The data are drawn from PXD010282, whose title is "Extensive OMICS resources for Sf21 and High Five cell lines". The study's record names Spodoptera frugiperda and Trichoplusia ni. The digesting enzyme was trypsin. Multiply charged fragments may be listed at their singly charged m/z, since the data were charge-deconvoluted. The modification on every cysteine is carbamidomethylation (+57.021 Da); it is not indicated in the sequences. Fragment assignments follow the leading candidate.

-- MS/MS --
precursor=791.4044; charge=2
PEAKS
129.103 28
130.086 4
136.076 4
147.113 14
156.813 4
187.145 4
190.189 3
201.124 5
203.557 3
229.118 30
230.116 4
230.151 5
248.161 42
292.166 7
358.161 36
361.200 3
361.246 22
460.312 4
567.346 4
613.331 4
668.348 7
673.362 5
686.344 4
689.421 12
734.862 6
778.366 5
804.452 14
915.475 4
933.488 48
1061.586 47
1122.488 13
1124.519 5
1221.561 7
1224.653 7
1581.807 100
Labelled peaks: 147.11: y1; 248.16: y2; 361.25: y3; 460.31: y4; 689.42: y6; 804.45: y7; 933.49: y8; 1061.59: y9; 1224.65: y10; 734.86: y12²⁺; 229.12: b2; 358.16: b3; 778.37: b6; 1122.49: b9; 1221.56: b10; 129.10: y1-H2O; 130.09: y1-NH3; 230.15: y2-H2O; 915.48: y8-H2O; 668.35: y11-H2O²⁺; 201.12: a2; 1581.81: precursor; 230.12: int TQ; 292.17: int YK; 136.08: imm Y
Possible peptides:
1) LDEYKEDTQVLTK - very strong
PTMs: none; Formula: C69H112N16O26; Precursor error: +0.6 ppm; Share of listed intensity explained: 92%; Bond coverage: 11 of 12; Taxon: Trichoplusia ni